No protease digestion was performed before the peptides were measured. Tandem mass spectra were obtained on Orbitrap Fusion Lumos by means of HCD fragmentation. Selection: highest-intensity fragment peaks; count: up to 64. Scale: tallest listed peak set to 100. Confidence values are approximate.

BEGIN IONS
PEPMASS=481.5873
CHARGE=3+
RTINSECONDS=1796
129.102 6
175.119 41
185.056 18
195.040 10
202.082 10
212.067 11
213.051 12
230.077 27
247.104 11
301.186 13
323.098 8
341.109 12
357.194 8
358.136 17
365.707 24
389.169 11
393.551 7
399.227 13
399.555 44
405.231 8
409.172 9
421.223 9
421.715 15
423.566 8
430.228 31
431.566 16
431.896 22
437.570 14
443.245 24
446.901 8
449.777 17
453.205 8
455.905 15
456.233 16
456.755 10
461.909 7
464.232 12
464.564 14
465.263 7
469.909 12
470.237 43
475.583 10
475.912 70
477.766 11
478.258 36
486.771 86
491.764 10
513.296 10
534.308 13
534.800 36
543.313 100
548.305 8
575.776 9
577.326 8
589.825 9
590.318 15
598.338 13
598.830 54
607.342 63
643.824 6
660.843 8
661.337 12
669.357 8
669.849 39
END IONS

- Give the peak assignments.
  175.119 → y1
301.186 → y4^2+
365.707 → y5^2+
430.228 → y6^2+
486.771 → y7^2+
543.313 → y8^2+
607.342 → y9^2+
405.231 → y9^3+
443.245 → y10^3+
230.077 → b2
358.136 → b3
357.194 → y5-NH3^2+
421.223 → y6-H2O^2+
421.715 → y6-NH3^2+
477.766 → y7-H2O^2+
478.258 → y7-NH3^2+
534.308 → y8-H2O^2+
534.800 → y8-NH3^2+
598.338 → y9-H2O^2+
598.830 → y9-NH3^2+
212.067 → b2-H2O
213.051 → b2-NH3
341.109 → b3-NH3
453.205 → b4-H2O
202.082 → a2
475.583 → precursor-H2O^3+
475.912 → precursor-NH3^3+

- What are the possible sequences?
  DNQLLEERNRR, 0.99